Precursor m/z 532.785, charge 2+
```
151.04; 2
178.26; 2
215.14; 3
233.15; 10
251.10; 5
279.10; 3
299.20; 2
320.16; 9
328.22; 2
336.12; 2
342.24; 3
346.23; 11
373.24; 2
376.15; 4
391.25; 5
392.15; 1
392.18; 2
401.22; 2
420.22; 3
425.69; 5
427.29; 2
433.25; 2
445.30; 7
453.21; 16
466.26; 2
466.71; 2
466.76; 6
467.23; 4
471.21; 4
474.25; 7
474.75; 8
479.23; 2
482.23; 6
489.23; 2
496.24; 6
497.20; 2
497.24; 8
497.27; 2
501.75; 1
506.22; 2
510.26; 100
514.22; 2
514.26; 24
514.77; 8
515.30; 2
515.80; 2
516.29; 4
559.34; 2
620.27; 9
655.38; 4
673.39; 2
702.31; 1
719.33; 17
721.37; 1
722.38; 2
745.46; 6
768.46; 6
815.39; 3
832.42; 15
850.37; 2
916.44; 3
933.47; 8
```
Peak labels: 233.15 y2+ +TL | 346.23 y3+ +L | 445.30 y4+ +V | 559.34 y5+ +N | 673.39 y6+ +N | 279.10 b2+ +DY | 392.18 b3+ +L | 506.22 b4+ +N | 620.27 b5+ +N | 719.33 b6+ +V | 832.42 b7+ +L | 933.47 b8+ +T | 215.14 y2-H2O+ | 328.22 y3-H2O+ | 427.29 y4-H2O+ | 655.38 y6-H2O+ | 768.46 y7-H2O+ | 702.31 b6-NH3+ | 815.39 b7-NH3+ | 916.44 b8-NH3+ | 251.10 a2+
Sequence: DYLNNVLTL
Match confidence: 99%
PTMs: none; Formula: C48H77N11O16; Bond coverage: 7 of 8; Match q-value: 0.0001; Taxon: Homo sapiens; Neutral mass: 1063.555 Da

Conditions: The sample material stems from Homo sapiens. Sample details: extract: HLA ligand immunoaffinity purification; method: Orbitrap Fusion Lumos DDA. Was there a digestion step? No, the peptides were measured without protease treatment. The method of fragmentation was CID.